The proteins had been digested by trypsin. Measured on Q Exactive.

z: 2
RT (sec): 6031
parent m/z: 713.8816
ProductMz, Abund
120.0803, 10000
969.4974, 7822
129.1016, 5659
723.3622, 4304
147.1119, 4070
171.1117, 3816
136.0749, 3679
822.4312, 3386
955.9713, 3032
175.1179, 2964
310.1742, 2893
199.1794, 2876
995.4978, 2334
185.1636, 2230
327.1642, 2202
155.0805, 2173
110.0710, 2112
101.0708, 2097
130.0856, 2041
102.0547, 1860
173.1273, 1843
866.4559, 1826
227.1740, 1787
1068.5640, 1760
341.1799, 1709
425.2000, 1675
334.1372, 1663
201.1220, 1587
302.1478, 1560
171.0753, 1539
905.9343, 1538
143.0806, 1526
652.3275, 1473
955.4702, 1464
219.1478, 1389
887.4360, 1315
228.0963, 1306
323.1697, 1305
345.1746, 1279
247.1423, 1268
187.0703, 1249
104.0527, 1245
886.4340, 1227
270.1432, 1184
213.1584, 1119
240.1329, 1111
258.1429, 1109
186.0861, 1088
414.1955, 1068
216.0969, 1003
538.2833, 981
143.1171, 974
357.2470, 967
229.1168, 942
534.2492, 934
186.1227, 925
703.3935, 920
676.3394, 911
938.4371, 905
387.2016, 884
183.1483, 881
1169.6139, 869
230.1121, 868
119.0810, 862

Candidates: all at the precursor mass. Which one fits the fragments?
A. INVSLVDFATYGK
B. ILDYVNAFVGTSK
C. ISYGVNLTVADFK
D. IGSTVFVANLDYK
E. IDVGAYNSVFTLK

The answer is IGSTVFVANLDYK, option D. Matched ions (b and y): 1 for A, 2 for B, 2 for C, 12 for D and 2 for E.

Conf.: 99%
Ion assignments: 120.08 immonium F | 129.10 y1-H2O | 130.09 y1-NH3 | 136.07 immonium Y | 143.12 a2 | 147.11 y1 | 171.11 b2 | 173.13 int TV-CO | 186.09 int AN | 201.12 int TV | 219.15 int VF-CO | 229.12 int LD | 240.13 b3-H2O | 247.14 int VF | 258.14 b3 | 310.17 y2 | 341.18 b4-H2O | 345.17 int GSTV | 414.20 int ANLD | 425.20 y3 | 538.28 y4 | 652.33 y5 | 723.36 y6 | 822.43 y7 | 969.50 y8 | 1068.56 y9 | 1169.61 y10